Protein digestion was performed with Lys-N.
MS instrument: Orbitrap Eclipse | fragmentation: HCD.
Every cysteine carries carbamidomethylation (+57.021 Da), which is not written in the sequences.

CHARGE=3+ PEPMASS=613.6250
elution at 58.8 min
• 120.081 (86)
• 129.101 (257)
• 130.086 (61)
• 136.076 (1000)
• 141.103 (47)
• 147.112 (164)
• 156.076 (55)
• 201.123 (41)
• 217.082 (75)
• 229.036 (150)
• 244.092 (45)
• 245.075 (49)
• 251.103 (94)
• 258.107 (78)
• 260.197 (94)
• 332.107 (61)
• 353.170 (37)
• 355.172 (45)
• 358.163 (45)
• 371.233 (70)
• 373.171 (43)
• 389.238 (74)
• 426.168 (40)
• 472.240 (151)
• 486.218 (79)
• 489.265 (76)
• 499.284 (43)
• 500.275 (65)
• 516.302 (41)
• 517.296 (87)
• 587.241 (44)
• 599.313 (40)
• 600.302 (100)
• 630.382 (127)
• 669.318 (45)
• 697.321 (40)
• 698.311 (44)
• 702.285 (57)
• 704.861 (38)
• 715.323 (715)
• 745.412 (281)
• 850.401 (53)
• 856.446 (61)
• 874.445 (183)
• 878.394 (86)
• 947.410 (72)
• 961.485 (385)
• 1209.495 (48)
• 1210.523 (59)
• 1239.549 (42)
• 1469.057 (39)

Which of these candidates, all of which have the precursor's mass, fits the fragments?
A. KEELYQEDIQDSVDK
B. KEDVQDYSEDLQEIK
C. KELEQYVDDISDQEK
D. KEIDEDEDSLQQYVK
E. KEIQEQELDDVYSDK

(B)
Per candidate, the matched b and y ions number 2 for A, 15 for B, 3 for C, 2 for D and 3 for E.

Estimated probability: 99%
Peak labels:
- 129.10: y1-H2O
- 130.09: y1-NH3
- 136.08: Y immonium
- 147.11: y1
- 217.08: internal SE
- 244.09: internal QD
- 245.08: internal ED
- 251.10: internal YS
- 258.11: internal QE
- 260.20: y2
- 332.11: internal SED
- 358.16: b6 2+
- 371.23: y3-H2O
- 373.17: b3
- 389.24: y3
- 472.24: b4
- 486.22: internal EDLQ
- 499.28: y4-H2O
- 500.28: y4-NH3
- 517.30: y4
- 600.30: b5
- 630.38: y5
- 697.32: b6-H2O
- 698.31: b6-NH3
- 715.32: b6
- 745.41: y6
- 856.45: y7-H2O
- 874.45: y7
- 878.39: b7
- 947.41: b8-H2O
- 961.49: y8
- 1209.50: b10